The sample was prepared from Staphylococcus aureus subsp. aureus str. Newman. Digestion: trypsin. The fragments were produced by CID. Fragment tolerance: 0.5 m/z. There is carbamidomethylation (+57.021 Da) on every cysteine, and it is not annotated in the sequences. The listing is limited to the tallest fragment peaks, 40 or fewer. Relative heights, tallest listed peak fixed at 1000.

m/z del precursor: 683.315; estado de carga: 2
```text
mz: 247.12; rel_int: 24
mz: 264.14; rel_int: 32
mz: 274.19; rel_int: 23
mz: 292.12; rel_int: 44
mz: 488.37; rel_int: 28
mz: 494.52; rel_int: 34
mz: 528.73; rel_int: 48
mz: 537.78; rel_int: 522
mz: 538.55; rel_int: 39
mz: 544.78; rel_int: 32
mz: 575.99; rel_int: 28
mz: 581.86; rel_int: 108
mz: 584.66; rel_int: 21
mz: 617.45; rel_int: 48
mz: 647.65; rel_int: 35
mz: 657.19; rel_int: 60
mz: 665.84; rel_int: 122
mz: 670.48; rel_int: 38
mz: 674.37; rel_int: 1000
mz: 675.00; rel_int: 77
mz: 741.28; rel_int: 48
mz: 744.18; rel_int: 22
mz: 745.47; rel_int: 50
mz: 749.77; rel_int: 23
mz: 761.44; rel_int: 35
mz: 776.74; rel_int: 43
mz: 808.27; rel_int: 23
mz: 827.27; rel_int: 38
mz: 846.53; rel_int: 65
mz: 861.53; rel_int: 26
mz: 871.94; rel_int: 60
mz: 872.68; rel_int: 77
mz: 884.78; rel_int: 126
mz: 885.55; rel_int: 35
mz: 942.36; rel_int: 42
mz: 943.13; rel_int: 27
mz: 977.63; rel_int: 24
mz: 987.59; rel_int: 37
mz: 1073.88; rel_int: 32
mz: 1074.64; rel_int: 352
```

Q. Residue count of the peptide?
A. The peptide is 11 residues long.

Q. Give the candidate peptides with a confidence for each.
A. QYPMTQEGFEK(+8) (0.99)

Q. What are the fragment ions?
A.
mz,ion
488.37,y4
617.45,y5
745.47,y6
846.53,y7
977.63,y8
1074.64,y9
537.78,y9(2+)
292.12,b2
274.19,b2-H2O
861.53,b7-NH3
264.14,a2
674.37,parent-H2O(2+)

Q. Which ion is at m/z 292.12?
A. Identity of m/z 292.12: b2 - the first 2 residues (QY), charge 1+.